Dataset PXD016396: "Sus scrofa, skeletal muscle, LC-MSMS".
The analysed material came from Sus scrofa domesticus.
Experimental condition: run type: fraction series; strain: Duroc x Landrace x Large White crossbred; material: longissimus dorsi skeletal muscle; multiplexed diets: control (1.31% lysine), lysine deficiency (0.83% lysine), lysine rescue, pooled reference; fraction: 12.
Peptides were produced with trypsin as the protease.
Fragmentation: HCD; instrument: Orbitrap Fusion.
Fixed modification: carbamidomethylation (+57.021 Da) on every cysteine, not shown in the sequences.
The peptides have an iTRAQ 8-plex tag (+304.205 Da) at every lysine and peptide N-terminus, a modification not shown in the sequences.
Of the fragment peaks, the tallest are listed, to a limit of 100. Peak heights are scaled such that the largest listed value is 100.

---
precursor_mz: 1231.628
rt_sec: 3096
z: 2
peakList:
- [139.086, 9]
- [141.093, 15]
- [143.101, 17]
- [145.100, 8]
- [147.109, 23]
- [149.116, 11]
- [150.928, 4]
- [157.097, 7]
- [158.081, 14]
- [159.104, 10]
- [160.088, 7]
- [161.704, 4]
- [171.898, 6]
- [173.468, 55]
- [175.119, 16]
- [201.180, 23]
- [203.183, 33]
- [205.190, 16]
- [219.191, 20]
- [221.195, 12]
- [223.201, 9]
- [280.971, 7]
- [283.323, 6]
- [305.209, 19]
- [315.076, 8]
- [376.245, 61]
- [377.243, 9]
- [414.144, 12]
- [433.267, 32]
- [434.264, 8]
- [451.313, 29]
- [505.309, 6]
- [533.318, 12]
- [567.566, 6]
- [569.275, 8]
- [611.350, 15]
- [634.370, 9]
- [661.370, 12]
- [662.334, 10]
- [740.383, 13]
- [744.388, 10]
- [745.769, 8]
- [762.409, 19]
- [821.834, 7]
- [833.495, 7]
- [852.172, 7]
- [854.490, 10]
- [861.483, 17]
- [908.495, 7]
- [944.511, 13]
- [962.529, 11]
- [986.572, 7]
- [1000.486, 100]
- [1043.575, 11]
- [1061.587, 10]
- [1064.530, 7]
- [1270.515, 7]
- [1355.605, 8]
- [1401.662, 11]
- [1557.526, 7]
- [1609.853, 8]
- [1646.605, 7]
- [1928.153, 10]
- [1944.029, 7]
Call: AGPMTVTVGETCTLECK
Confidence: 0.99
Modifications: only the fixed ones
Chemical formula: C89[13C]14H176N26[15N]2O34S3
Calculated monoisotopic mass: 2461.2476 Da
Intensity explained: 31%
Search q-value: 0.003
Neutral mass: 2461.241 Da
Stretches of unproven order: P3-M4, G9-L14
Explained peaks: b1 = 376.245 | b2 = 433.267 | y1 = 451.313 | b5 = 762.409 | whole tag = 305.209 | b6 = 861.483 | y2 = 611.350 | b7-18 = 944.511 | y3 = 740.383 | b4 = 661.370 | b8-18 = 1043.575 | b7 = 962.529 | y9 = 1401.662 | b8 = 1061.587 | b5-18 = 744.388